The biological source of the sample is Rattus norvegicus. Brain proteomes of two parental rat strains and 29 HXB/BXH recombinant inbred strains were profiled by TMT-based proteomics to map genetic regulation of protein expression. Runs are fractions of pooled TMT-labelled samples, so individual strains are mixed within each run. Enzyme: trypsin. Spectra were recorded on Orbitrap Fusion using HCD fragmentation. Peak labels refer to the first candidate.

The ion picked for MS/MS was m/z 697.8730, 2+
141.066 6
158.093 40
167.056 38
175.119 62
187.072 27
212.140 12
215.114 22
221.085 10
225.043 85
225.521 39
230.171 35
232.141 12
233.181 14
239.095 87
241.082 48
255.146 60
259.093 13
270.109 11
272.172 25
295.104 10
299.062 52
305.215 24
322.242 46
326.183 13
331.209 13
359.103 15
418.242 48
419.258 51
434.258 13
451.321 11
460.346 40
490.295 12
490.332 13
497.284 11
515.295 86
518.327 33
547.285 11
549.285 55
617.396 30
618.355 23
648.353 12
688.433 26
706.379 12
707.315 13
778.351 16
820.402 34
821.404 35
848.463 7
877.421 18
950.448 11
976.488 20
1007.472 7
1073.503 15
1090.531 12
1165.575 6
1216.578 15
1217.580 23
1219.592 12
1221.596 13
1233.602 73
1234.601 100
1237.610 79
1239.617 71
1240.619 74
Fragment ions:
y1 +R	175.119
y2 +G	232.141
y3 +V	331.209
y4 +S	418.242
y5 +E	547.285
y6 +C[+57.0215]	707.315
y7 +A	778.351
y8 +V	877.421
y9 +V	976.488
b1 +[+304.2071]-N	419.258
b2 +V	518.327
b3 +V	617.396
b4 +A	688.433
b5 +C[+57.0215]	848.463
y1-NH3	158.093
y2-NH3	215.114
a2	490.332
whole tag	305.215
Best hit: [+304.2071]-NVVAC[+57.0215]ESVGR, 99%
Mods: a TMTpro tag on the N-terminus and carbamidomethylation on C5; Error: +0.4 ppm; Backbone bonds with an ion: 9 of 9; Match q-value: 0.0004; Protein match: Mitochondrial ribosomal protein L18 (Mrpl18, A0A8I6AV53); Residues: 170-179; Observed mass: 1393.731 Da; Order not fixed by the main ion series: none